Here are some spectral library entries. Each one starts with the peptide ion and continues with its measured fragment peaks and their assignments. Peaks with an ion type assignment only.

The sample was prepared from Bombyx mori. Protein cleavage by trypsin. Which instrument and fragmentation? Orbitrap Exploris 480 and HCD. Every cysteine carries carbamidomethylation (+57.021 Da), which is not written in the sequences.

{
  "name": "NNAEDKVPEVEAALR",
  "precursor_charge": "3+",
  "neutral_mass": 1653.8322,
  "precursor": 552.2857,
  "mz_array": [158.093, 175.119, 199.108, 212.067, 227.103, 229.094, 229.120, 244.130, 271.178, 283.105, 288.204, 300.129, 326.173, 355.163, 359.241, 373.173, 430.278, 442.747, 472.241, 527.175, 541.316, 559.321, 658.391, 754.337, 771.365, 787.433, 884.491, 983.556],
  "intensity_array": [6, 24, 11, 16, 19, 21, 5, 15, 4, 6, 7, 7, 7, 5, 10, 4, 31, 14, 7, 4, 5, 42, 33, 11, 8, 21, 100, 10],
  "assignment": ["y1-NH3", "y1", "int(PE-CO)", "b2-NH3", "int(PE)", "b2", "int(EV)", "int(DK)", "y2-NH3", "b3-NH3", "y2", "b3", "int(VPE)", "int(EDK-H2O)", "y3", "int(EDK)", "y4", "y8++", "int(EDKV)", "b5-NH3", "y5-H2O", "y5", "y6", "b7-NH3", "b7", "y7", "y8", "y9"]
}
Certainty: almost certain

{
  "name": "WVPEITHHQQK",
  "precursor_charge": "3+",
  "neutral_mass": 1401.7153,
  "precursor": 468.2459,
  "mz_array": [147.113, 159.092, 258.162, 286.155, 340.188, 373.195, 386.205, 446.246, 510.766, 540.291, 550.782, 559.292, 578.292, 677.351, 715.353, 761.376, 778.395, 891.481, 1020.530],
  "intensity_array": [56, 40, 100, 11, 11, 12, 10, 9, 12, 24, 8, 62, 11, 15, 8, 11, 28, 21, 12],
  "assignment": ["y1", "W immonium", "a2", "b2", "int(PEI)", "y9+++", "y3-NH3", "y7++", "y8++", "y4", "y9-NH3++", "y9++", "int(PEITH)", "y5", "int(PEITHH)", "y6-NH3", "y6", "y7", "y8"]
}
Certainty: almost certain

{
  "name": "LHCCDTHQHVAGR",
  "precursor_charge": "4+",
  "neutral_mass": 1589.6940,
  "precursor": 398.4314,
  "mz_array": [158.093, 175.119, 223.157, 232.142, 251.149, 302.493, 303.178, 325.677, 402.246, 402.717, 453.236, 539.310, 573.158, 667.363],
  "intensity_array": [22, 63, 13, 25, 36, 13, 100, 12, 45, 23, 13, 33, 14, 22],
  "assignment": ["y1-NH3", "y1", "a2", "y2", "b2", "y8+++", "y3", "y6-NH3++", "y4", "y7++", "y8++", "y5", "int(HCCD)", "y6"]
}
Certainty: almost certain

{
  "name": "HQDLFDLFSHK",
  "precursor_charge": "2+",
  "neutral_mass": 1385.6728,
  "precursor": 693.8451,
  "mz_array": [147.113, 197.104, 225.099, 244.094, 248.115, 249.098, 266.125, 266.161, 284.173, 353.194, 363.141, 371.205, 376.190, 381.152, 491.215, 494.237, 518.276, 616.315, 616.803, 631.358, 684.843, 746.387, 756.333, 841.420, 869.420, 893.454, 1006.541, 1016.484, 1085.512, 1103.529, 1121.564, 1231.625, 1232.598, 1249.623],
  "intensity_array": [71, 15, 45, 15, 22, 59, 100, 44, 66, 14, 18, 63, 13, 41, 12, 23, 38, 12, 12, 44, 17, 26, 47, 13, 38, 30, 31, 21, 35, 45, 93, 17, 35, 40],
  "assignment": ["y1", "int(SH-CO)", "int(SH)", "int(QD)", "b2-H2O", "b2-NH3", "b2", "y2-H2O", "y2", "y3-H2O", "b3-H2O", "y3", "int(DLF)", "b3", "int(DLFD)", "b4", "y4", "y10-H2O++", "y10-NH3++", "y5", "precursor-H2O++", "y6", "b6", "a7", "b7", "y7", "y8", "b8", "b9-H2O", "b9", "y9", "y10-H2O", "y10-NH3", "y10"]
}
Certainty: almost certain

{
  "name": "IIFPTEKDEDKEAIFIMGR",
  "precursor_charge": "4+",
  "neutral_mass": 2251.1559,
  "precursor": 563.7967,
  "mz_array": [158.093, 175.119, 199.181, 227.176, 232.141, 363.181, 476.268, 623.335, 626.983, 736.419, 807.458, 891.448, 936.498, 939.970],
  "intensity_array": [19, 88, 100, 34, 14, 41, 35, 77, 11, 35, 41, 14, 18, 14],
  "assignment": ["y1-NH3", "y1", "a2", "b2", "y2", "y3", "y4", "y5", "y16+++", "y6", "y7", "y15++", "y8", "y16++"]
}
Certainty: almost certain